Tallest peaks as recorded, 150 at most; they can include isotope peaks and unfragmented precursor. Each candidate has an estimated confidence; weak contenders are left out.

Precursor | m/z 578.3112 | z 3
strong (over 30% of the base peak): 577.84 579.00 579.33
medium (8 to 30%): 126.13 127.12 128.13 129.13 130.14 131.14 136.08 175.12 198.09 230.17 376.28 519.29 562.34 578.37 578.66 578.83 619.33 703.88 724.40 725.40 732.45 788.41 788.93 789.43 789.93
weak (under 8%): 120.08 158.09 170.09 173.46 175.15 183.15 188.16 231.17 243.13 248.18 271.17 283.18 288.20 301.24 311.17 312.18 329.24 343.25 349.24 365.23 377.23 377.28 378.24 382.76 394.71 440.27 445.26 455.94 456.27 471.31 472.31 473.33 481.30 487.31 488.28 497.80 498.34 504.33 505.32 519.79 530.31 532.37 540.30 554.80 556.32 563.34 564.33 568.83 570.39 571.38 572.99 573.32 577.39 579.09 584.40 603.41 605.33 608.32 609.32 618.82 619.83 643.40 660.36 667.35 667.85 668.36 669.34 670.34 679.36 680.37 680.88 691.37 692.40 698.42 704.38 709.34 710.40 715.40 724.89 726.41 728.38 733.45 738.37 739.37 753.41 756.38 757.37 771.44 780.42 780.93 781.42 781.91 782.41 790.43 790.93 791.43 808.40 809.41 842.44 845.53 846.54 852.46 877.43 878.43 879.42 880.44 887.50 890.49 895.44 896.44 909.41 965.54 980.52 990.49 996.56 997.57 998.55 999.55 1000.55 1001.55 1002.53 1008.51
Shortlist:
1. [TMT6plex]-QSYAESIYGEK[TMT6plex] (99%)
Modifications: a TMT 6/10/11-plex tag on the N-terminus and a TMT 6/10/11-plex tag on K11
Calculated mass: 1731.9085 Da
Matched intensity: 25%
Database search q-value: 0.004
Residues whose order the peaks leave open: Q1-S2
Fragment annotation: 126.13 (reporter ion) | 127.12 (reporter ion) | 128.13 (reporter ion) | 129.13 (reporter ion) | 130.14 (reporter ion) | 131.14 (reporter ion) | 136.08 (imm. Y) | 230.17 (cleaved tag) | 231.17 (cleaved tag 13C) | 376.28 (y1) | 377.28 (y1 13C) | 445.26 (b2) | 487.31 (y2-H2O) | 505.32 (y2) | 562.34 (y3) | 563.34 (y3 13C) | 608.32 (b3) | 679.36 (b4) | 680.37 (b4 13C) | 725.40 (y4) | 726.41 (y4 13C) | 808.40 (b5) | 809.41 (b5 13C) | 877.43 (b6-H2O) | 878.43 (b6-H2O 13C) | 895.44 (b6) | 896.44 (b6 13C) | 980.52 (a7) | 1008.51 (b7)

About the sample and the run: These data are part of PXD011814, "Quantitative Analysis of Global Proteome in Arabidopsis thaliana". Sample origin: Arabidopsis thaliana. Experimental condition: material: seedling. Proteolytic enzyme: trypsin. Instrument: Q Exactive, HCD.